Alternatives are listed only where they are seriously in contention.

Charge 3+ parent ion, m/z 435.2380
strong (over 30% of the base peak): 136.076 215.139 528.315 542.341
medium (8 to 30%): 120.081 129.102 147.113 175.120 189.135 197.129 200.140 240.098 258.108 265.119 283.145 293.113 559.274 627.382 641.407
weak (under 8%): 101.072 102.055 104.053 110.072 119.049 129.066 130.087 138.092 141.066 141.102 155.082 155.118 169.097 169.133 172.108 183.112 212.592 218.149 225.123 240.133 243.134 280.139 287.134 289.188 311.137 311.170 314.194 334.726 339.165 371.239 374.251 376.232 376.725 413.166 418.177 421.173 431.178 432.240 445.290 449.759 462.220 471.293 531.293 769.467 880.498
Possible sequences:
  ELYEQVPAAKR: 0.99
Modified residues: none
Elemental formula: C58H94N16O18
Calculated mass: 1302.6932 Da
Mass error: -0.8 ppm
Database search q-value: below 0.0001
Source protein: Malonyl CoA-acyl carrier protein transacylase (fabD, P71019)
Residues: 21-31
Precursor neutral mass: 1302.692 Da
Stretches of unproven order: E1-L2, A9-K10
Labelled peaks: y5 542.34, imm(Y) 136.08, a2 215.14, VP internal 197.13, y1 175.12, AK internal 200.14, YE-CO internal 265.12, EQ internal 258.11, YE internal 293.11, y6 641.41, EQ-H2O internal 240.10, y4 445.29, YEQ internal 421.17, y8-H2O 880.50, b2 243.13, b2-H2O 225.12, a1 102.06, PAA internal 240.13, imm(Q) 101.07, y3 374.25, y7-NH3++ 376.73, y7 769.47, y8++ 449.76, PA-CO internal 141.10, y9++ 531.29, VP-CO internal 169.13, PA internal 169.10

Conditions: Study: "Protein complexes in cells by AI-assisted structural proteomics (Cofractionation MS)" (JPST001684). Organism: Bacillus subtilis subsp. subtilis str. 168. Conditions of this sample: strain: 168. The proteins were cleaved with trypsin. Instrument of acquisition: Q Exactive.